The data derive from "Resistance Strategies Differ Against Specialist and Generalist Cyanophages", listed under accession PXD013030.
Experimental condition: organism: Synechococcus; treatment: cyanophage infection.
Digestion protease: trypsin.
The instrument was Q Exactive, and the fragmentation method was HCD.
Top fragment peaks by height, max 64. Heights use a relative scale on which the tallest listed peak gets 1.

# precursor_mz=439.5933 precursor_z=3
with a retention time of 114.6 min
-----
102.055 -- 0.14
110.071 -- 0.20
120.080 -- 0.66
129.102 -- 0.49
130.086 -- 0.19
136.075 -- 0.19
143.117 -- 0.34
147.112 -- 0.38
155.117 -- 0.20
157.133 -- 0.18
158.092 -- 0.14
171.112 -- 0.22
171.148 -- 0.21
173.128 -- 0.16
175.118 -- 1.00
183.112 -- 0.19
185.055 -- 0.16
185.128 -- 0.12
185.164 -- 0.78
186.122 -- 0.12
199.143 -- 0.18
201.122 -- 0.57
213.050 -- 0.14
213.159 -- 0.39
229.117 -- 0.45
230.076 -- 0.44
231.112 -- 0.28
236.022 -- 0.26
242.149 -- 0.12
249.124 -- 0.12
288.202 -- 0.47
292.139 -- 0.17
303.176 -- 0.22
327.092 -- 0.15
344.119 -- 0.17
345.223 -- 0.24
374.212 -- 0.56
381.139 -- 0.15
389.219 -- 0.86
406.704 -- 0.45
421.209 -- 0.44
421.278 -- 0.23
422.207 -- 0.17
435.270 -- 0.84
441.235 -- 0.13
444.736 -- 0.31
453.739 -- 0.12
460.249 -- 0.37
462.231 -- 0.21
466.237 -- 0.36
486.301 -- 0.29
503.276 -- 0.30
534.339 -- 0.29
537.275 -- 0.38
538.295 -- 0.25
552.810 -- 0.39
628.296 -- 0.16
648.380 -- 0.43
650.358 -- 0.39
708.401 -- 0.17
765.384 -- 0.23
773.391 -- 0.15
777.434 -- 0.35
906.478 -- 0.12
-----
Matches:
1. VLVVEPH(cam)PTLR (confidence 0.75)
Observed mass: 1315.758 Da
Identified fragments: y1 175.118, y2 288.202, y4 486.301, y6 777.434, y6++ 389.219, y7 906.478, y7++ 453.739, y8++ 503.276, y9++ 552.810, b2 213.159, y1-NH3 158.092, y3-H2O++ 186.122, y7-H2O++ 444.736, a2 185.164, immonium E 102.055, immonium H 110.071